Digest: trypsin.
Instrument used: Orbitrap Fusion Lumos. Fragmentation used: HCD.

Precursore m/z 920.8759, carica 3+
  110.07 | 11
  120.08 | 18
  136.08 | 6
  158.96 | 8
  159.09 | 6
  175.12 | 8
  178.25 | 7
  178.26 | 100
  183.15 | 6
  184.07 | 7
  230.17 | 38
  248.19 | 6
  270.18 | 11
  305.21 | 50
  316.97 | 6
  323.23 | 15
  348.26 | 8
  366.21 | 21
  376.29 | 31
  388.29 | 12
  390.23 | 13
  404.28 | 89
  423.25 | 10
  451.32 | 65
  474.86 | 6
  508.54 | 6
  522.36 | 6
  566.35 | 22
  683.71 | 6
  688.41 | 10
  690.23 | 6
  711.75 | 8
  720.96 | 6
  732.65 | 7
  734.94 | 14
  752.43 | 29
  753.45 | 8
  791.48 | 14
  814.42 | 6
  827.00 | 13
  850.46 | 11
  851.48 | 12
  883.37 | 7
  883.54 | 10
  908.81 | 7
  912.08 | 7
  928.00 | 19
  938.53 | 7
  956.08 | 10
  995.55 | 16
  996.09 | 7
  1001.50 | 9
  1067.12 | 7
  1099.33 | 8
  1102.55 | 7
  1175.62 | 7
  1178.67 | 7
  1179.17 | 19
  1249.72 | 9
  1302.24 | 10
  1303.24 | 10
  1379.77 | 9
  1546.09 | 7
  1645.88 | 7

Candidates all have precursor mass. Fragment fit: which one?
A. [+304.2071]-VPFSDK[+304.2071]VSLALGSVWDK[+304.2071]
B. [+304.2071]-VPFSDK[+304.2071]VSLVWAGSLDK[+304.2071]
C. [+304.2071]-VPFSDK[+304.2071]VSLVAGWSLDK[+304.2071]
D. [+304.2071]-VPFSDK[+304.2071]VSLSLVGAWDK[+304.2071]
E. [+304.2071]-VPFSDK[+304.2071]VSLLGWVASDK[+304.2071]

A

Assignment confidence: almost certain, 99%
Peak assignments:
  120.08 F immonium
  159.09 W immonium
  305.21 whole tag
  376.29 a1+
  404.28 b1+
  451.32 y1+
  566.35 y2+
  734.94 b8++
  752.43 y3+
  791.48 b9++
  827.00 b10++
  850.46 b5+
  883.54 b11++
  938.53 y5+
  956.08 y12++
  995.55 y6+
  1179.17 y16++